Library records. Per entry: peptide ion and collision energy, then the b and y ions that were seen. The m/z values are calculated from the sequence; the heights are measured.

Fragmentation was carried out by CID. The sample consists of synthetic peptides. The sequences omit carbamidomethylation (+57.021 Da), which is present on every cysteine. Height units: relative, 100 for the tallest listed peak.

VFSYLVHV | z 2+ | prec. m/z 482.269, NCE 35
247.144, 46 <b2>
255.145, 10 <y2>
334.176, 8 <b3>
354.214, 10 <y3>
423.729, 82 <b7 2+>
432.734, 39 <y7 2+>
467.298, 30 <y4>
497.239, 3 <b4>
610.324, 6 <b5>
630.361, 15 <y5>
709.392, 6 <b6>
717.393, 100 <y6>
846.451, 14 <b7>
864.461, 5 <y7>

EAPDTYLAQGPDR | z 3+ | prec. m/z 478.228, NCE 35
175.119, 4 <y1>
194.103, 4 <y3 2+>
201.087, 4 <b2>
222.614, 15 <y4 2+>
286.643, 41 <y5 2+>
322.162, 22 <y6 2+>
378.704, 41 <y7 2+>
387.199, 33 <y3>
413.167, 33 <b4>
444.220, 100 <y4>
460.235, 26 <y8 2+>
572.279, 59 <y5>
616.799, 11 <y11 2+>
643.316, 19 <y6>
677.278, 11 <b6>

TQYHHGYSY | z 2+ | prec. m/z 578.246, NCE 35
182.081, 9 <y1>
230.114, 25 <b2>
269.113, 40 <y2>
362.662, 1 <b6 2+>
393.177, 7 <b3>
432.177, 3 <y3>
444.193, 36 <b7 2+>
463.693, 5 <y7 2+>
487.709, 100 <b8 2+>
489.198, 3 <y4>
527.722, 3 <y8 2+>
530.236, 11 <b4>
626.257, 18 <y5>
667.295, 14 <b5>
724.316, 12 <b6>
763.316, 19 <y6>
887.379, 59 <b7>
926.379, 69 <y7>
974.411, 5 <b8>

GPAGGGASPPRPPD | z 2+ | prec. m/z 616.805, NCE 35
226.119, 2 <b3>
231.098, 8 <y2>
283.140, 3 <b4>
328.150, 20 <y3>
340.162, 3 <b5>
383.198, 3 <y7 2+>
397.183, 9 <b6>
453.233, 3 <b11 2+>
468.220, 13 <b7>
475.738, 3 <y10 2+>
484.251, 17 <y4>
501.759, 8 <b12 2+>
504.249, 4 <y11 2+>
539.767, 2 <y12 2+>
550.286, 35 <b13 2+>
555.252, 25 <b8>
581.304, 18 <y5>
588.294, 21 <y13 2+>
652.305, 2 <b9>
678.357, 100 <y6>
749.358, 2 <b10>
765.389, 47 <y7>
836.426, 12 <y8>
893.448, 10 <y9>
905.459, 28 <b11>
950.469, 10 <y10>
1002.512, 3 <b12>
1007.490, 10 <y11>
1078.528, 4 <y12>

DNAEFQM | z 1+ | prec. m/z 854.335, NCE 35
278.117, 4 <y2>
301.114, 2 <b3>
425.185, 26 <y3>
430.157, 14 <b4>
554.228, 8 <y4>
577.225, 66 <b5>
625.265, 12 <y5>
705.284, 100 <b6>
739.308, 7 <y6>

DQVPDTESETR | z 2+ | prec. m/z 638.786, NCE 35
244.093, 25 <b2>
276.167, 1 <y2>
343.161, 25 <b3>
467.709, 4 <y8 2+>
492.241, 3 <y4>
517.243, 6 <y9 2+>
555.241, 1 <b5>
581.273, 6 <y10 2+>
621.284, 34 <y5>
656.289, 1 <b6>
722.332, 1 <y6>
785.331, 1 <b7>
934.411, 100 <y8>
1001.406, 1 <b9>
1033.480, 12 <y9>

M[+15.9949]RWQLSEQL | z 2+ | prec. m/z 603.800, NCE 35
260.160, 12 <y2>
304.144, 4 <b2>
309.644, 1 <b4 2+>
366.187, 1 <b5 2+>
389.203, 5 <y3>
409.703, 3 <b6 2+>
474.224, 15 <b7 2+>
476.235, 17 <y4>
490.223, 30 <b3>
530.283, 18 <y8 2+>
538.253, 100 <b8 2+>
589.319, 15 <y5>
618.282, 20 <b4>
717.378, 7 <y6>
731.366, 52 <b5>
818.398, 24 <b6>
903.457, 5 <y7>
947.440, 29 <b7>
1075.499, 2 <b8>

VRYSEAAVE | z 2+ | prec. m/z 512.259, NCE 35
148.060, 8 <y1>
247.129, 15 <y2>
256.177, 2 <b2>
318.166, 2 <y3>
389.203, 22 <y4>
438.732, 100 <b8 2+>
462.725, 4 <y8 2+>
506.272, 12 <b4>
635.315, 4 <b5>
706.352, 7 <b6>
768.341, 3 <y7>
777.389, 53 <b7>
876.457, 88 <b8>

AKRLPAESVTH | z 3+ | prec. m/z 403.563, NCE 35
129.066, 14 <y2 2+>
156.077, 92 <y1>
178.624, 2 <b3 2+>
200.139, 4 <b2>
222.116, 5 <y4 2+>
235.166, 4 <b4 2+>
257.124, 44 <y2>
283.692, 13 <b5 2+>
319.211, 53 <b6 2+>
356.240, 29 <b3>
370.682, 28 <y7 2+>
383.732, 60 <b7 2+>
427.224, 35 <y8 2+>
443.225, 89 <y4>
469.325, 41 <b4>
476.782, 48 <b9 2+>
505.275, 100 <y9 2+>
527.306, 85 <b10 2+>
566.377, 7 <b5>
569.322, 31 <y10 2+>
572.267, 53 <y5>
637.414, 20 <b6>
643.305, 19 <y6>
740.357, 5 <y7>
766.457, 12 <b7>
853.441, 3 <y8>
952.557, 2 <b9>

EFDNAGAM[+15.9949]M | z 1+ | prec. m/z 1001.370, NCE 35
297.094, 19 <y2>
368.131, 16 <y3>
425.152, 43 <y4>
496.189, 70 <y5>
506.188, 5 <b4>
577.225, 57 <b5>
610.232, 51 <y6>
634.247, 16 <b6>
705.284, 78 <b7>
725.259, 46 <y7>
852.319, 100 <b8>
872.328, 5 <y8>

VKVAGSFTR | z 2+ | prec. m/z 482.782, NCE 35
228.171, 24 <b2>
327.239, 21 <b3>
398.276, 6 <b4>
423.235, 1 <y3>
433.248, 21 <y8 2+>
455.298, 1 <b5>
510.267, 3 <y4>
567.289, 22 <y5>
638.326, 47 <y6>
737.394, 100 <y7>

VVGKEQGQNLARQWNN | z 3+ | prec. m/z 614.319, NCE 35
199.144, 9 <b2>
247.104, 4 <y2>
256.166, 2 <b3>
257.155, 1 <b5 2+>
384.261, 13 <b4>
394.694, 1 <y6 2+>
413.725, 6 <b8 2+>
433.183, 10 <y3>
451.236, 3 <y7 2+>
470.746, 11 <b9 2+>
508.257, 7 <y8 2+>
513.303, 15 <b5>
527.288, 60 <b10 2+>
561.242, 20 <y4>
562.807, 13 <b11 2+>
572.286, 7 <y9 2+>
600.797, 6 <y10 2+>
641.362, 46 <b6>
664.826, 1 <y11 2+>
698.383, 6 <b7>
704.886, 78 <b13 2+>
717.343, 10 <y5>
729.348, 2 <y12 2+>
788.380, 22 <y6>
793.395, 3 <y13 2+>
797.926, 88 <b14 2+>
821.906, 100 <y14 2+>
826.442, 8 <b8>
854.948, 87 <b15 2+>
871.440, 6 <y15 2+>
901.464, 2 <y7>
940.485, 3 <b9>
1015.507, 2 <y8>